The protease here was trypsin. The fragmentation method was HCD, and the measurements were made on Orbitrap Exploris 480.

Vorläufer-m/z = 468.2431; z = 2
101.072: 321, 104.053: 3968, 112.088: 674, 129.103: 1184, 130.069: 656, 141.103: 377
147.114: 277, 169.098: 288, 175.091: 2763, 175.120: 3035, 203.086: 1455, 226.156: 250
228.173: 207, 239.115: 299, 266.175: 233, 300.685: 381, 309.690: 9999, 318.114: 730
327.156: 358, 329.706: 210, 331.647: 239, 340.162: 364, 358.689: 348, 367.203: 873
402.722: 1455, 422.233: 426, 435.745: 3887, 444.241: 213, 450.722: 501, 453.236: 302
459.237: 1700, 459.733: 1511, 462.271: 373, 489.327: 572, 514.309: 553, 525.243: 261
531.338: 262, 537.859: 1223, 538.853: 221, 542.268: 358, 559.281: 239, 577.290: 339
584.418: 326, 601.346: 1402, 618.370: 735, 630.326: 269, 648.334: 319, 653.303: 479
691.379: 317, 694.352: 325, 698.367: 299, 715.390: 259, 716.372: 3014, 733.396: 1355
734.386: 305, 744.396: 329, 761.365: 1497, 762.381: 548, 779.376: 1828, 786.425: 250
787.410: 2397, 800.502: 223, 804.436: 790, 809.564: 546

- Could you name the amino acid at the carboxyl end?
  Arginine, R.

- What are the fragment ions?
  y1 = 175.12 | y4 = 531.34 | y4++ = 266.18 | y5 = 618.37 | y5++ = 309.69 | y6 = 733.40 | y6++ = 367.20 | y7 = 804.44 | y7++ = 402.72 | b2 = 203.09 | b3 = 318.11 | b7 = 761.37 | y4-NH3 = 514.31 | y5-NH3 = 601.35 | y5-H2O++ = 300.69 | y6-H2O = 715.39 | y6-NH3 = 716.37 | y6-NH3++ = 358.69 | y7-H2O = 786.43 | y7-NH3 = 787.41 | a2 = 175.09 | precursor-H2O++ = 459.24 | precursor-NH3++ = 459.73 | immonium M = 104.05 | immonium R-NH3 = 112.09

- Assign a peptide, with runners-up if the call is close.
  1. MADSSLRR: 99%
Probably co-isolated: THTANQAAPPAPKPIVKK (4+, m/z 468.02): y1 = 147.11 | b2 = 239.12 | b3 = 340.16 | b5 = 525.24 | y5 = 584.42 | b6 = 653.30 | y7 = 809.56